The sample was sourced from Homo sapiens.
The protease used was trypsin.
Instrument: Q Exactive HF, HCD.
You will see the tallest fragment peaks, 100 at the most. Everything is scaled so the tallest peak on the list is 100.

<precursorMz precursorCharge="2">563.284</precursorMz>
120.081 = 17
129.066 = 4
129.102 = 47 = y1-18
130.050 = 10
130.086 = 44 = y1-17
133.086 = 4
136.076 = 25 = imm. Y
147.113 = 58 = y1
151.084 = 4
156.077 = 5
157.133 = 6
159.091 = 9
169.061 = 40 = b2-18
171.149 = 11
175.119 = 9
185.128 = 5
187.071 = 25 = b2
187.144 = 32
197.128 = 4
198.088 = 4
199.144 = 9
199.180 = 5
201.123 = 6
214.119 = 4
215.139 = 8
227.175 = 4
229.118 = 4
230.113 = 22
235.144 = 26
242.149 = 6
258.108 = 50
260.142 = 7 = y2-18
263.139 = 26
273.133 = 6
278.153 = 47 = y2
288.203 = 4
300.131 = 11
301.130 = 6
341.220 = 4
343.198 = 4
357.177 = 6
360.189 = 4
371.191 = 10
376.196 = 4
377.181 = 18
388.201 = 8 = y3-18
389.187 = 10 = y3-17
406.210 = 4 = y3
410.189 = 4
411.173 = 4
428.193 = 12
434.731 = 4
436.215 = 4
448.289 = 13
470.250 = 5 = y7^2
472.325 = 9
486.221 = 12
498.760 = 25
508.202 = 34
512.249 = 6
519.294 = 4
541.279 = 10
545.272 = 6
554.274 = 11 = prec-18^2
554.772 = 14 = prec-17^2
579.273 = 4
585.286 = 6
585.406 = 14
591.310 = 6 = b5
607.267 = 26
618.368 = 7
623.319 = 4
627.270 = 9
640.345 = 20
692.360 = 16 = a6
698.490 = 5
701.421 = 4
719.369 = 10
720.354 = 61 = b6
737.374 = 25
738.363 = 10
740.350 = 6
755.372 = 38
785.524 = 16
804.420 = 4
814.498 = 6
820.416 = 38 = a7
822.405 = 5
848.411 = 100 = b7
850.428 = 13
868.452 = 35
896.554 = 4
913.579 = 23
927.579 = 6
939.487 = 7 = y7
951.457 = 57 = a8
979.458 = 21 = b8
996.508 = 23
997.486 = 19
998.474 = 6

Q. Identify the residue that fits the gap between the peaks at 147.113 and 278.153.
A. The spacing of 131.040 matches methionine (M), whose residue mass is 131.040.

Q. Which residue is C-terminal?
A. Lysine, i.e. K.

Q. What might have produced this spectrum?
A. DAIKYEQMK
Confidence in the match: 95%

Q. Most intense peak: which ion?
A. What appears at m/z 848.411 is b7, namely the first 7 residues (DAIKYEQ), charge 1+.

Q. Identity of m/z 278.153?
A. The ion observed at m/z 278.153 is y2. It represents the last 2 residues (MK), charge 1+.